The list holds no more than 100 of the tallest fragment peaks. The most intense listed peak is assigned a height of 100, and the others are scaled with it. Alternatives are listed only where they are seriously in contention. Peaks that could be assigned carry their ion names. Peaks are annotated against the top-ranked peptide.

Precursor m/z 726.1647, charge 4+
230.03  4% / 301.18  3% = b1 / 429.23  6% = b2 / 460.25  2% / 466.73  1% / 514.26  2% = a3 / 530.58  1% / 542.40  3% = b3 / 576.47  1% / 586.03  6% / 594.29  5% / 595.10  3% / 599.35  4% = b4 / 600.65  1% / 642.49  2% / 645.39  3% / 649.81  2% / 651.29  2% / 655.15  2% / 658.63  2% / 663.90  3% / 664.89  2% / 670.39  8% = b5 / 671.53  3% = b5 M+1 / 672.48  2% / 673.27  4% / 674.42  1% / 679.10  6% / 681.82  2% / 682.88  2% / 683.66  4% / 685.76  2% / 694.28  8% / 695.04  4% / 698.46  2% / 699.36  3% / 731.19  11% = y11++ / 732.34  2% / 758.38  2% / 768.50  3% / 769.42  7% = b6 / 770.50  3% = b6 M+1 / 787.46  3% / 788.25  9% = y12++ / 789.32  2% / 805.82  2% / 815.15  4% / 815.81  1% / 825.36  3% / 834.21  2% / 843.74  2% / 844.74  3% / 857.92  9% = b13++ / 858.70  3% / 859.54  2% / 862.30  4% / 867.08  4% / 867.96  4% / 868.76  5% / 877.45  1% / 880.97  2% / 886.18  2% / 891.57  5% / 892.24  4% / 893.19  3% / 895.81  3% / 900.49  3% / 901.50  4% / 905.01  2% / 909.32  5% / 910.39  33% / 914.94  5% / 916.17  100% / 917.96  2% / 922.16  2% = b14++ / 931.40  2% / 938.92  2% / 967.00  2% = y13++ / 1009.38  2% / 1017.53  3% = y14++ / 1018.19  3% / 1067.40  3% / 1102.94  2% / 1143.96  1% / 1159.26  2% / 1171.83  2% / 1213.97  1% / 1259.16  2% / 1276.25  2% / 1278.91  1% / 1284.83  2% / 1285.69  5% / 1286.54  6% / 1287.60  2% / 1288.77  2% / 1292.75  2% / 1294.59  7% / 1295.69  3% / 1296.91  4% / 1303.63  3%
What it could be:
#1 [TMT6plex]-AQLGAVVTK[TMT6plex]DGSEQQNK[TMT6plex]GVER, very high, 99%
Modifications: a TMT 6/10/11-plex tag on the N-terminus, a TMT 6/10/11-plex tag on K9 and a TMT 6/10/11-plex tag on K17
Calculated mass: 2900.6288 Da
Mass error: +0.3 ppm
Explained intensity: 17%
Bond coverage: 12 of 20
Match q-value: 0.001
Precursor neutral mass: 2900.630 Da

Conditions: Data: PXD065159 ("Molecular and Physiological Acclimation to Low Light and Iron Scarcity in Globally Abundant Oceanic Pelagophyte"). Taxonomy: Pelagomonas calceolata. Cell pellets lysed, proteins reduced, alkylated, trypsin digested, C18 desalted, TMT10plex labelled with pooled reference channels, five sets fractionated by high-pH C18 and analysed on an LTQ Orbitrap Velos. Sample details: strain: CCMP1756; material: cells; medium: Aquil synthetic seawater; mixed conditions: iron replete, deplete and resupply at high and low light, day and night, plus pooled reference; fraction: 3. The digestion used trypsin. Fragmentation: CID; instrument: LTQ Orbitrap Velos. MS2 resolution: low (0.5 m/z tolerance).